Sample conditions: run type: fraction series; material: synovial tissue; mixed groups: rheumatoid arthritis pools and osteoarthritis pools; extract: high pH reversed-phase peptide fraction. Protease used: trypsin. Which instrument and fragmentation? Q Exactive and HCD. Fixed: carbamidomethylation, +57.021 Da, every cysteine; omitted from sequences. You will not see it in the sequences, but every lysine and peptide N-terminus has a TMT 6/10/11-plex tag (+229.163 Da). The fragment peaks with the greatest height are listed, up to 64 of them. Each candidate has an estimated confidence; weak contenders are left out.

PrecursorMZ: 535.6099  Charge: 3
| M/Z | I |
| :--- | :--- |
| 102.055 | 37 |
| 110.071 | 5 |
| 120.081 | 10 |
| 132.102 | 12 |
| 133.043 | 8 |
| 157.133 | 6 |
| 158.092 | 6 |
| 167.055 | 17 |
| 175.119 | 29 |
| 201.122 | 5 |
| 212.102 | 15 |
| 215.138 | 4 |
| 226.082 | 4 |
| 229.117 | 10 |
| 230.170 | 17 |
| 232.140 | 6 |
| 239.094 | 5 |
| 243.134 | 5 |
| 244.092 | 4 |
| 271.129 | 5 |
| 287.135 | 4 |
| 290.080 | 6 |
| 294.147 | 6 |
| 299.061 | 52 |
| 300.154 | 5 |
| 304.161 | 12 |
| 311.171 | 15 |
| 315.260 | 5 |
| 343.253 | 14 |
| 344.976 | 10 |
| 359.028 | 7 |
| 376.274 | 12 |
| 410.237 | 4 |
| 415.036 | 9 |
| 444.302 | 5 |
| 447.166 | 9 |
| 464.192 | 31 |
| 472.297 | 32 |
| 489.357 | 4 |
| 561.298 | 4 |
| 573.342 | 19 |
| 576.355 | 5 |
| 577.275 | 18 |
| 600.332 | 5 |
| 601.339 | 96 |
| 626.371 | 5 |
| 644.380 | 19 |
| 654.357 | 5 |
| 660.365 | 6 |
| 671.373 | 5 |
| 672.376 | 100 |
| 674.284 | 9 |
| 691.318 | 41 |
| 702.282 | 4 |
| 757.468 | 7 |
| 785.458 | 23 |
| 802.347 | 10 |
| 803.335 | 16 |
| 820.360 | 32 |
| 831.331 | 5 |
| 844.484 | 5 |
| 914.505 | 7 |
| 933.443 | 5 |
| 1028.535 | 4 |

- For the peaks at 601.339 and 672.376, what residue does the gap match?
  For a gap of 71.037, the match is alanine (A), with residue mass 71.037.

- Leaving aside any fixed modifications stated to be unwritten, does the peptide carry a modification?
  None.

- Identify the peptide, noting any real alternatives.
  LEEALENLCER, 99%

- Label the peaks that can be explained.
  {"Imm-E": 102.06, "Imm-C(cam)": 133.04, "y1-NH3": 158.09, "y1": 175.12, "internal LE-CO": 215.14, "internal EN-H2O": 226.08, "whole tag": 230.17, "internal LE": 243.13, "internal EN": 244.09, "y2-NH3": 287.14, "internal CE": 290.08, "y2": 304.16, "a1": 315.26, "b1": 343.25, "a2": 444.30, "y3-NH3": 447.17, "y3": 464.19, "b2": 472.30, "a3": 573.34, "y4": 577.28, "b3": 601.34, "a4": 644.38, "b4": 672.38, "y5": 691.32, "a5": 757.47, "b5": 785.46, "y6-H2O": 802.35, "y6-NH3": 803.34, "y6": 820.36, "b6": 914.51, "y7": 933.44, "b7": 1028.54}

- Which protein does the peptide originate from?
  Protein canopy homolog 4 (CNPY4, Q8N129), residues 86 to 96.